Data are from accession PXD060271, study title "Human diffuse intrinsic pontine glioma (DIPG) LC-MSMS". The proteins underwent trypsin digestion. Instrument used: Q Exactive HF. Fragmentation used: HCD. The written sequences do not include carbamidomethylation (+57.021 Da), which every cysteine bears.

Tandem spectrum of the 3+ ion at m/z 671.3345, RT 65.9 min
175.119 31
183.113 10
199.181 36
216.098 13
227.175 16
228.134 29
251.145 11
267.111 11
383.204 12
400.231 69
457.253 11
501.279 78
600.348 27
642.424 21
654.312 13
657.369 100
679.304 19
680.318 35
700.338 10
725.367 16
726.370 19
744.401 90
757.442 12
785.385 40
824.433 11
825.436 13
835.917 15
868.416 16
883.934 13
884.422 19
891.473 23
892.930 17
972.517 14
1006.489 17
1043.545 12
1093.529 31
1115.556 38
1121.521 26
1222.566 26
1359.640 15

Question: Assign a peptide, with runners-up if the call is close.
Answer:
1) GGLNTPLHESDFSGVTPQR, probability 99%

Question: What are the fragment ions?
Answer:
* 175.119 = y(1)
* 216.098 = internal-NT
* 228.134 = b(3)
* 251.145 = y(4)²⁺
* 267.111 = internal-HE
* 383.204 = y(3)-NH3
* 400.231 = y(3)
* 501.279 = y(4)
* 600.348 = y(5)
* 657.369 = y(6)
* 679.304 = internal-PLHESD
* 680.318 = y(12)²⁺
* 744.401 = y(7)
* 785.385 = y(14)²⁺
* 835.917 = y(15)²⁺
* 883.934 = y(16)-H2O²⁺
* 884.422 = y(16)-NH3²⁺
* 891.473 = y(8)
* 892.930 = y(16)²⁺
* 1006.489 = b(10)
* 1093.529 = y(10)
* 1121.521 = b(11)
* 1222.566 = y(11)
* 1359.640 = y(12)

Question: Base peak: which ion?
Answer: Assignment for m/z 657.369: y(6), i.e. the last 6 residues (GVTPQR), charge 1+.

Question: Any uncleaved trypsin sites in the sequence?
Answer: Count: 0.